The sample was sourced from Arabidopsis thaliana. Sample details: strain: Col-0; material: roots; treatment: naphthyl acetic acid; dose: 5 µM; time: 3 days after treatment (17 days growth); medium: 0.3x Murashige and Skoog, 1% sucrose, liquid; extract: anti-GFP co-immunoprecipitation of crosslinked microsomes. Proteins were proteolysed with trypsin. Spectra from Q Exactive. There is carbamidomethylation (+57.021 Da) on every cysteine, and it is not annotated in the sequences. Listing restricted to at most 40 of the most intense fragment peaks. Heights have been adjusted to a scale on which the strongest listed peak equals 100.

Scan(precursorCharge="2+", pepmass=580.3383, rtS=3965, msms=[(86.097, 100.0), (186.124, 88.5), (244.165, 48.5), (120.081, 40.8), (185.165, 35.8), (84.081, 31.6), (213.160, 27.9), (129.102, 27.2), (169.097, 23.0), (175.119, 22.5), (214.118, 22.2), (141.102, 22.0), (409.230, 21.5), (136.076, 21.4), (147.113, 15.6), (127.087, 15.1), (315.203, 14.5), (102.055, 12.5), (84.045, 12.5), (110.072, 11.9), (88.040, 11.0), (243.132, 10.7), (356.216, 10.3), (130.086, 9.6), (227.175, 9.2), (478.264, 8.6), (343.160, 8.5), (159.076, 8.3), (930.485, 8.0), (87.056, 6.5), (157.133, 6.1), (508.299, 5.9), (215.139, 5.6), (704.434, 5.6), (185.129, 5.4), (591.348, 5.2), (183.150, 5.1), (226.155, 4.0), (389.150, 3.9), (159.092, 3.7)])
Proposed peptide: NVELLLYAPK
Estimated confidence: confident, 99%
Competing matches: none in contention
Molecular formula: C55H90N12O15
Calculated mass: 1158.6649 Da
Precursor error: -2.4 ppm
Explained intensity: 69%
Bonds covered: 8 of 9
Precursor neutral mass: 1158.662 Da
Order taken from the database: N1-V2
Matched peaks:
- Imm-E-18, 84.045
- Imm-K-17, 84.081
- Imm-L/I, 86.097
- a1, 87.056
- Imm-E, 102.055
- y1-18, 129.102
- y1-17, 130.086
- Imm-Y, 136.076
- internal AP-28, 141.102
- y1, 147.113
- internal AP, 169.097
- a2, 186.124
- b2, 214.118
- internal EL-28, 215.139
- y2-18, 226.155
- internal LL, 227.175
- internal EL, 243.132
- y2, 244.165
- y3, 315.203
- b3, 343.160
- internal ELL, 356.216
- y4, 478.264
- y5, 591.348
- y6, 704.434